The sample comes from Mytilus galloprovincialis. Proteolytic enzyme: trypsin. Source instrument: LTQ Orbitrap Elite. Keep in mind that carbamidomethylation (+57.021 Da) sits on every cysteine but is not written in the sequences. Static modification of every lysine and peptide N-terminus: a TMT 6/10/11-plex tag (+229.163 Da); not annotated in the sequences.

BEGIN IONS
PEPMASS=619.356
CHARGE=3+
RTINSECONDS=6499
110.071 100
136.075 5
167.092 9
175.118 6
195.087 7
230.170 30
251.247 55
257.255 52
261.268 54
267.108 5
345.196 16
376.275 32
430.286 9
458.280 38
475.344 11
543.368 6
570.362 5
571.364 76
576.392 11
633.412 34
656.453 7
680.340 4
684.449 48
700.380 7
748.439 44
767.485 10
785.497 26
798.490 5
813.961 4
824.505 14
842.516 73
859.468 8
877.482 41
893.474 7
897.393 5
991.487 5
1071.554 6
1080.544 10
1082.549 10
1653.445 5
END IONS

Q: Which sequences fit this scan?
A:
#1 DLLLTGHEDGTVK (prob. 99%)

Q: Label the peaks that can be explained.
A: y1+ +K 376.275 | y2+ +V 475.344 | y3+ +T 576.392 | y4+ +G 633.412 | y5+ +D 748.439 | y6+ +E 877.482 | y8+ +GH 1071.554 | b1+ +D 345.196 | b2+ +L 458.280 | b3+ +L 571.364 | b4+ +L 684.449 | b5+ +T 785.497 | b6+ +G 842.516 | y6-H2O+ 859.468 | b5-H2O+ 767.485 | b6-H2O+ 824.505 | a2+ 430.286 | a3+ 543.368 | a4+ 656.453 | int. GH-CO 167.092 | int. GH 195.087 | int. HE 267.108 | imm. H 110.071 | cleaved tag 230.170